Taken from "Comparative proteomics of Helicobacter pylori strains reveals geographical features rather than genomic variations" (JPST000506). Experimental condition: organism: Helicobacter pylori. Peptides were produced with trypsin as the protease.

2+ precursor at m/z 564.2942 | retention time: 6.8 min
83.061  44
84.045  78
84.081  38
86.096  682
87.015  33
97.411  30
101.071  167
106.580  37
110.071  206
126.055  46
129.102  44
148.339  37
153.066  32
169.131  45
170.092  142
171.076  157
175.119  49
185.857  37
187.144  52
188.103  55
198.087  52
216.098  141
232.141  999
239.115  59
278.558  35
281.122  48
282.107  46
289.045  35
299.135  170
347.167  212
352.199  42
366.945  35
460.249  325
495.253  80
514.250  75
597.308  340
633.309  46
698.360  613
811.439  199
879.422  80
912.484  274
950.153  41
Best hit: QSTITHIDGR (prob. 0.99)
Molecular formula: C46H78N16O17; Theoretical neutral mass: 1126.5731 Da; Precursor error: +0.7 ppm; Matched intensity: 81%; Cleavages seen: 8 of 9
Assignments:
- 84.045: Imm-Q-NH3
- 86.096: Imm-L/I
- 101.071: a1
- 110.071: Imm-H
- 175.119: y1
- 188.103: a2
- 198.087: b2-H2O
- 216.098: b2
- 232.141: y2
- 239.115: int(TH)
- 299.135: b3-H2O
- 347.167: y3
- 352.199: int(ITH)
- 460.249: y4
- 514.250: b5-NH3
- 597.308: y5
- 698.360: y6
- 811.439: y7
- 879.422: b8-NH3
- 912.484: y8